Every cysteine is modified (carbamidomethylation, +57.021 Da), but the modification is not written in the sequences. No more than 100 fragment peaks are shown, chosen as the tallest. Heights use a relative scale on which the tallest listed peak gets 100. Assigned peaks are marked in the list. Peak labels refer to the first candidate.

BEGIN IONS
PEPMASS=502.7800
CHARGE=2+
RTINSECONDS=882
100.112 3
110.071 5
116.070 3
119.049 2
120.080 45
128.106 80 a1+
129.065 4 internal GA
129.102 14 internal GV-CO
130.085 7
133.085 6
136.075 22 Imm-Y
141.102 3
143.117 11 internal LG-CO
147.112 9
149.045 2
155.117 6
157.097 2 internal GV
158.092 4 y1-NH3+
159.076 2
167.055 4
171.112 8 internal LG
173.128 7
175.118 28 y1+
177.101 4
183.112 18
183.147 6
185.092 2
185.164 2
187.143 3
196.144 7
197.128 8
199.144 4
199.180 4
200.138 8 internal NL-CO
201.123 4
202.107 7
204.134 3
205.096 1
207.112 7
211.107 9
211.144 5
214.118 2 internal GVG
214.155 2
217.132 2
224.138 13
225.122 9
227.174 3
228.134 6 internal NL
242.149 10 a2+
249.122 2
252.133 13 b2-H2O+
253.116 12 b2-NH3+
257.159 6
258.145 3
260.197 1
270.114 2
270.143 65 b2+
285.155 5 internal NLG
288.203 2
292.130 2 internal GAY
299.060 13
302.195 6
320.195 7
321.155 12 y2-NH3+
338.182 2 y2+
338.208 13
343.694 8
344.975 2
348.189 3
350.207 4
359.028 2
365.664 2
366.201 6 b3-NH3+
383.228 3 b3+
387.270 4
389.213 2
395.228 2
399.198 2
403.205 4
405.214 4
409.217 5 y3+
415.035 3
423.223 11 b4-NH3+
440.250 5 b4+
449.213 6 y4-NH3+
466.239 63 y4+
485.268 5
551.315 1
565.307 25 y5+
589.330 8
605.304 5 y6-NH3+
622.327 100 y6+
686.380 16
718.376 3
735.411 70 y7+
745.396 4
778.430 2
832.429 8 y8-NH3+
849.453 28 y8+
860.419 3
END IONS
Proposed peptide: (+42.01)-INLGVGAYR, medium

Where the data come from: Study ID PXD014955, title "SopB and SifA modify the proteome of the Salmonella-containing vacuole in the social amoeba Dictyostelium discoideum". Species listed for the study: Dictyostelium discoideum and Salmonella enterica subsp. enterica serovar Typhimurium str. 14028S. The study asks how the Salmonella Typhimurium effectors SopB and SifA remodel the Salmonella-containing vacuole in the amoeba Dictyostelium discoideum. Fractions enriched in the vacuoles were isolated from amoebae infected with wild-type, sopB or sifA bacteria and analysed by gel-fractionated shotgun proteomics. Recorded for this sample: fraction: gel slice 6. The sample was digested using trypsin. The instrument in this experiment was Q Exactive; ions were fragmented by HCD.